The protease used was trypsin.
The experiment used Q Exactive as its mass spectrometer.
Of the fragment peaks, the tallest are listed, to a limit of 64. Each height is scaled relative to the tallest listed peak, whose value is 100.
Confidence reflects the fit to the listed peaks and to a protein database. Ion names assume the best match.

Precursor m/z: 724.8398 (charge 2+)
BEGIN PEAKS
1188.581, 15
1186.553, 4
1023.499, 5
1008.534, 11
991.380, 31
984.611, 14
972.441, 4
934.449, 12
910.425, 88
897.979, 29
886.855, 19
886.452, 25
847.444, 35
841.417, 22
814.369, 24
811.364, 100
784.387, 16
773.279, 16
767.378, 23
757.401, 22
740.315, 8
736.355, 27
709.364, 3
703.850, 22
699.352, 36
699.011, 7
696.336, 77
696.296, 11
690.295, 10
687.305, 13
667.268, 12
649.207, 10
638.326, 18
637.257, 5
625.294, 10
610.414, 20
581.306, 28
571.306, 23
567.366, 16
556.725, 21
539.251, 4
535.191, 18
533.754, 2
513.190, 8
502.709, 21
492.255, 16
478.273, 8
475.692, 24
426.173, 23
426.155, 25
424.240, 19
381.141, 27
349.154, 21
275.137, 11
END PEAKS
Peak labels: 625.294 = y5; 696.336 = y6 +A; 811.364 = y7 +D; 910.425 = y8 +V; 1023.499 = y9 +L; 1186.553 = y10 +Y; 426.173 = b3 +N[+0.9840]FY; 539.251 = b4 +L; 638.326 = b5 +V; 492.255 = y4-18
Call: N[+0.9840]FYLVDADSFTR, 0.98
PTMs: deamidation on N1
Theoretical neutral mass: 1447.6620 Da
Cleavages seen: 6 of 11
From protein: RIB72 protein (CHLRE_02g091700v5, Q8LKK4)
Position in protein: 178-189
Organism: Chlamydomonas reinhardtii
Neutral mass: 1447.665 Da
Order taken from the database: N1-F2, D8-R12